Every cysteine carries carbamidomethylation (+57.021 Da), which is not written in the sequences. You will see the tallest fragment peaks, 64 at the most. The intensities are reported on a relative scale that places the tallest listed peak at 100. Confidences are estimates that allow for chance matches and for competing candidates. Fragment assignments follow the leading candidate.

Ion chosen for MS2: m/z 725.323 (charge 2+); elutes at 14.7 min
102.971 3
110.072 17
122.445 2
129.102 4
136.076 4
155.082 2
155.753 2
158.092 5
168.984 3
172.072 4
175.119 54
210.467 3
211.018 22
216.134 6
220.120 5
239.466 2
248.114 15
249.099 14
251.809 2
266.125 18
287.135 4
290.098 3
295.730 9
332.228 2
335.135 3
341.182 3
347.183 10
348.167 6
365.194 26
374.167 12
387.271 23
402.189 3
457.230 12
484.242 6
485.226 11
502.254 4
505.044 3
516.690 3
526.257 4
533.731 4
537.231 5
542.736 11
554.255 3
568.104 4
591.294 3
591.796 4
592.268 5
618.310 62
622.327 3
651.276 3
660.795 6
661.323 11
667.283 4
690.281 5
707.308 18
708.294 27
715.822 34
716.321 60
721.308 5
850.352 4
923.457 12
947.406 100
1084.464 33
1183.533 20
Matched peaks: 110.072 -> imm H, 158.092 -> y1-NH3, 175.119 -> y1, 248.114 -> b2-H2O, 249.099 -> b2-NH3, 266.125 -> b2, 347.183 -> b3-H2O, 348.167 -> b3-NH3, 365.194 -> b3, 484.242 -> b4-H2O, 485.226 -> b4-NH3, 502.254 -> b4, 533.731 -> y10-H2O++, 542.736 -> y10++, 592.268 -> y6, 660.795 -> y12++, 715.822 -> prec-H2O++, 716.321 -> prec-NH3++, 721.308 -> y7, 850.352 -> y8, 947.406 -> y9, 1084.464 -> y10, 1183.533 -> y11
Putative IDs:
- QHVHPEETGGSDR via the M+1 peak (prob. 90%)
Chemical formula: C58H89N21O23
Intensity explained: 60%
Bonds covered: 8 of 12
Neutral mass: 1448.631 Da (M+1 peak)

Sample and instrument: The sample was sourced from Homo sapiens. The sample: material: stimulated saliva; extract: LysC and trypsin digest; method: nano-LC C18 reversed phase, Q Exactive HF, top12 DDA HCD. The digesting enzyme was trypsin. The fragments were produced by HCD.